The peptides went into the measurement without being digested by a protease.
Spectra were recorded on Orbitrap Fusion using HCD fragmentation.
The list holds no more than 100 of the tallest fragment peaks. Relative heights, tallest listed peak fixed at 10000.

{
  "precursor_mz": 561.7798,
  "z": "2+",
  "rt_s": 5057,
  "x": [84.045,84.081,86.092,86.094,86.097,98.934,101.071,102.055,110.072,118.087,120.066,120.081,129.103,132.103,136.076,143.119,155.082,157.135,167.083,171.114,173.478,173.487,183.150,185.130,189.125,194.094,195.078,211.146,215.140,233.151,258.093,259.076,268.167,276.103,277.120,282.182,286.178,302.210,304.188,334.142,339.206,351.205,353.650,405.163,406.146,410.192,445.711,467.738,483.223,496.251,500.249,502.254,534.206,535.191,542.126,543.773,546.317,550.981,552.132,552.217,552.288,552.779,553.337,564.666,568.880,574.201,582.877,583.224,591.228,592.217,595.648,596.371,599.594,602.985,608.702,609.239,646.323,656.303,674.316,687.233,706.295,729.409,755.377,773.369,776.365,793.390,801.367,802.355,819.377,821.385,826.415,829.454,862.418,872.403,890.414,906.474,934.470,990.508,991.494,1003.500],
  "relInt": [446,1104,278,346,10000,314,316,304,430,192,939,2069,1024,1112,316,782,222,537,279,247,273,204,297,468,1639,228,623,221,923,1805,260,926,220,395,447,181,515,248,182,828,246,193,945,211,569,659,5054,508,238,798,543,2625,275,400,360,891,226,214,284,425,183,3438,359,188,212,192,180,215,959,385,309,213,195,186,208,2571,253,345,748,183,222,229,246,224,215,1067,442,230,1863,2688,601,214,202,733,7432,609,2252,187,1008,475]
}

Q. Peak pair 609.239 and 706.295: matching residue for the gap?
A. Gap of 97.056 observed, consistent with residue mass 97.053 for proline (P).

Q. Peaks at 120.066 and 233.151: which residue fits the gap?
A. Peak-to-peak difference 113.085; matches leucine or isoleucine (L/I), residue mass 113.084.

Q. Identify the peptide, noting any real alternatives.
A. QM(+15.99)FEGPLALT (firm)

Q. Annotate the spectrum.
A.
120.066 y1
233.151 y2
304.188 y3
276.103 b2
552.217 b4
609.239 b5
706.295 b6
819.377 b7
890.414 b8
1003.500 b9
102.055 y1-H2O
215.140 y2-H2O
286.178 y3-H2O
553.337 y6-H2O
829.454 y8-H2O
258.093 b2-H2O
259.076 b2-NH3
405.163 b3-H2O
406.146 b3-NH3
534.206 b4-H2O
535.191 b4-NH3
591.228 b5-H2O
592.217 b5-NH3
755.377 b7-CH4SO
801.367 b7-H2O
802.355 b7-NH3
826.415 b8-CH4SO
872.403 b8-H2O
101.071 a1
862.418 a8
552.779 p-H2O^2
155.082 int. GP
157.135 int. LA-CO
183.150 int. PL-CO
185.130 int. LA
211.146 int. PL
268.167 int. GPL
277.120 int. FE
282.182 int. PLA
334.142 int. FEG
339.206 int. GPLA
84.045 immonium E-H2O
86.097 immonium L/I
120.081 immonium F
Probable second peptide in the scan: RLDDSSFLGL (2+), giving y1 132.103, y2 189.125, y3 302.210, b4 500.249, b6 674.316, b7 821.385, b8 934.470, b9 991.494